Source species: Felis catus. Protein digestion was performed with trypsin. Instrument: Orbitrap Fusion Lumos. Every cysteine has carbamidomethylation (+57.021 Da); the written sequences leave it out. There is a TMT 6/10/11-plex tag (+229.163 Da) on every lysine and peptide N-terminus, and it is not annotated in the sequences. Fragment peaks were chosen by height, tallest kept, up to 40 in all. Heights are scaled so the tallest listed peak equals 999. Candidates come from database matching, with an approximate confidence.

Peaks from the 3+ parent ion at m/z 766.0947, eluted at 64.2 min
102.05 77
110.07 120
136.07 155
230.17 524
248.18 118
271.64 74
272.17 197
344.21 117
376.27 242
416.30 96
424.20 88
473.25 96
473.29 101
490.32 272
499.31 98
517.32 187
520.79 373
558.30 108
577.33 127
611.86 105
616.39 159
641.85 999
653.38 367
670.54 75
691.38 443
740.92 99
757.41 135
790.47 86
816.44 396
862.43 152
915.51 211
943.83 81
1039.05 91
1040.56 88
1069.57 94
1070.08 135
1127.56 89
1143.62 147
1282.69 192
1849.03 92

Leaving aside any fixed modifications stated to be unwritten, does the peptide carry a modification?
No modifications to list.

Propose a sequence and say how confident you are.
* VREQNPSIEVVYYNK (99%)

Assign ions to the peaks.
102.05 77 Imm-E
110.07 120 unknown
136.07 155 Imm-Y
230.17 524 intact tag
248.18 118 unknown
271.64 74 unknown
272.17 197 unknown
344.21 117 unknown
376.27 242 y1
416.30 96 unknown
424.20 88 unknown
473.25 96 unknown
473.29 101 y2-NH3
490.32 272 y2
499.31 98 unknown
517.32 187 unknown
520.79 373 b7++
558.30 108 unknown
577.33 127 b8++
611.86 105 unknown
616.39 159 unknown
641.85 999 b9++
653.38 367 y3
670.54 75 unknown
691.38 443 b10++
740.92 99 b11++
757.41 135 unknown
790.47 86 unknown
816.44 396 y4
862.43 152 unknown
915.51 211 y5
943.83 81 unknown
1039.05 91 unknown
1040.56 88 b7
1069.57 94 unknown
1070.08 135 unknown
1127.56 89 unknown
1143.62 147 y7
1282.69 192 b9
1849.03 92 unknown

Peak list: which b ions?
b7, b8, b9, b10 and b11.

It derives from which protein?
Sidoreflexin (SFXN3, A0ABI7WZG2), residues 359 to 373.

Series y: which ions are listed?
y1, y2, y3, y4, y5 and y7.